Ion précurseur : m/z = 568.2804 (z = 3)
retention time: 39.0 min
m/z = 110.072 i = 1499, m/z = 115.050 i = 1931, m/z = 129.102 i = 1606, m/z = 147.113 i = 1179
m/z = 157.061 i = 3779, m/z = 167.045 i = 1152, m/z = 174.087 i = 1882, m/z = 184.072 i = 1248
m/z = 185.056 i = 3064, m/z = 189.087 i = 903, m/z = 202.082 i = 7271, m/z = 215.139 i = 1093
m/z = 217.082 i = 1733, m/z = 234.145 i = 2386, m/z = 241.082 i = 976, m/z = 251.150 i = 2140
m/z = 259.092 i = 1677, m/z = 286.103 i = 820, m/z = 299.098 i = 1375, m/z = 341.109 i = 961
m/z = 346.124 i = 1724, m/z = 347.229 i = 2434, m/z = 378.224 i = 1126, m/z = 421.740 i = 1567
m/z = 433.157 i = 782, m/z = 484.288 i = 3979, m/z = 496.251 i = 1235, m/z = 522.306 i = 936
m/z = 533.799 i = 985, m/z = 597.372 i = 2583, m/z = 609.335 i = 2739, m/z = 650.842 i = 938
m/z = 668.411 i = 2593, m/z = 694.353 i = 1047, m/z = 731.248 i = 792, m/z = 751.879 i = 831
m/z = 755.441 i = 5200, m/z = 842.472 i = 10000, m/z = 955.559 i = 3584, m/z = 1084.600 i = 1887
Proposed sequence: SNNSSEELSSALHLSK
Confidence: 0.99
Modifications: none | Error: +1.4 ppm | Protein: N-terminal EF-hand calcium-binding protein 1 (NECAB1, Q8N987) | Taxon: Homo sapiens | Observed mass: 1701.819 Da
Annotation:
110.072,imm H
129.102,y1-18
147.113,y1
174.087,a2
184.072,b2-18
185.056,b2-17
189.087,int SE-28
202.082,b2
217.082,int SE
234.145,y2
241.082,int EE-18
251.150,int LH
259.092,int EE
299.098,b3-17
346.124,int SEE
347.229,y3
378.224,y7^2+
421.740,y8^2+
433.157,int SSEE
484.288,y4
533.799,y10-18^2+
597.372,y5
650.842,y12^2+
668.411,y6
694.353,y13^2+
731.248,b7-17
755.441,y7
842.472,y8
955.559,y9
1084.600,y10

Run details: Sample origin: Homo sapiens. These are HCD spectra.